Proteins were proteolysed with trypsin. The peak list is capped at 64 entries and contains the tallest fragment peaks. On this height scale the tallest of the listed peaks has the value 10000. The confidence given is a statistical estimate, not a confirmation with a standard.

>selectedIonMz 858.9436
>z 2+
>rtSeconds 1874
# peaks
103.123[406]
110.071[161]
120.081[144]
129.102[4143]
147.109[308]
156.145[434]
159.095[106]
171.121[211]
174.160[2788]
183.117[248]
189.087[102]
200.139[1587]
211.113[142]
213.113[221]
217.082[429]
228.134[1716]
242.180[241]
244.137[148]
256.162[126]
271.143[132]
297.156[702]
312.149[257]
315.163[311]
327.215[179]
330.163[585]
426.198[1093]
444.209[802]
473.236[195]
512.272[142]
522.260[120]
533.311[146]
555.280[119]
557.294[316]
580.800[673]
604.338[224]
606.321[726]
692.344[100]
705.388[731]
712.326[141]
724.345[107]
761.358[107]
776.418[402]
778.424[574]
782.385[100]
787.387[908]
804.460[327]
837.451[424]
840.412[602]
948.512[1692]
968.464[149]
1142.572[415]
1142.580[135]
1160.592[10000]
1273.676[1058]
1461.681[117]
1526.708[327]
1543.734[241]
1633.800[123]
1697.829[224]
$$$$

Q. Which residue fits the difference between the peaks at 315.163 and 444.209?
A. Between the peaks lies a gap of 129.046, matching glutamate (E), for which the residue mass is 129.043.

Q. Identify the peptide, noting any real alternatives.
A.
1) NLSELPDGSVVGTSSVR	99%

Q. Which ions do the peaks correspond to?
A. 606.321 -> y6; 705.388 -> y7; 804.460 -> y8; 948.512 -> y10; 1160.592 -> y12; 580.800 -> y12^2; 1273.676 -> y13; 228.134 -> b2; 315.163 -> b3; 444.209 -> b4; 557.294 -> b5; 1142.580 -> y12-H2O; 297.156 -> b3-H2O; 426.198 -> b4-H2O; 200.139 -> a2; 189.087 -> internal TS; 217.082 -> internal SE; 555.280 -> internal PDGSVV